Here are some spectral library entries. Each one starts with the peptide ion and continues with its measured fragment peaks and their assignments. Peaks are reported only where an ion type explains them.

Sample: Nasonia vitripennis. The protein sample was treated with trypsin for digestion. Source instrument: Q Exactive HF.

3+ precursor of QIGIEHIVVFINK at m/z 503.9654
(129.1023, 1.00) (y1-H2O)
(120.0809, 0.97) (immonium F)
(261.1563, 0.75) (y2)
(147.1127, 0.55) (y1)
(330.6760, 0.54) (b6-H2O 2+)
(110.0715, 0.52) (immonium H)
(660.3486, 0.49) (b6-H2O)
(719.4454, 0.45) (y6)
(130.0862, 0.39) (y1-NH3)
(620.3789, 0.39) (y5)
(214.1548, 0.39) (a2)
(521.3098, 0.36) (y4)
(634.8699, 0.34) (y11 2+)
(523.2904, 0.29) (b5-H2O)
Est. probability: 99%